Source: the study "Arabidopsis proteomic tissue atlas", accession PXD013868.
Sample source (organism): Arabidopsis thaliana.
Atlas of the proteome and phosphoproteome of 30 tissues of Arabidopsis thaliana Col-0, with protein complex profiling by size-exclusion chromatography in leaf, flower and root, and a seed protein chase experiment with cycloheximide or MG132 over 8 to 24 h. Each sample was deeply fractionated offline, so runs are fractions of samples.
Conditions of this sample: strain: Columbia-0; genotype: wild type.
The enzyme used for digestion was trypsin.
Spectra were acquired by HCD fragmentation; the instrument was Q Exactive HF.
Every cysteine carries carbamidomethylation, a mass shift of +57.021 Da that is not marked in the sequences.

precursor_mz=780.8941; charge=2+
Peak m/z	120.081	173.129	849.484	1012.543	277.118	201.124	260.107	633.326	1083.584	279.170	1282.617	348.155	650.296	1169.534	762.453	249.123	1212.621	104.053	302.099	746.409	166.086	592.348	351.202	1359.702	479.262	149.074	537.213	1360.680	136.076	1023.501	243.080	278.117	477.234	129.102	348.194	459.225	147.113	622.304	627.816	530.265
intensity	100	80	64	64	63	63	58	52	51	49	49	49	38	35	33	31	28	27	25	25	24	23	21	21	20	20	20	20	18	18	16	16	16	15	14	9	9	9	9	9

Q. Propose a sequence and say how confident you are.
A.
#1 MQYNIKEDFLIF, probability 0.99

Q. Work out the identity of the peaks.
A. imm M (104.053); imm F (120.081); imm Y (136.076); y1+ (166.086); b2-NH3+ (243.080); b2+ (260.107); y2+ (279.170); b4+ (537.213); a5+ (622.304); b5+ (650.296); b9+ (1169.534); b10+ (1282.617)
Probably co-isolated: SIFEAYSGILQGFK, charge 2, m/z 780.41; its peaks: y1+ (147.113); b2+ (201.124); b3+ (348.194); y3+ (351.202); b4+ (477.234); y4+ (479.262); y5+ (592.348); y7+ (762.453); y8+ (849.484); y9+ (1012.543); y10+ (1083.584); y11+ (1212.621); y12+ (1359.702)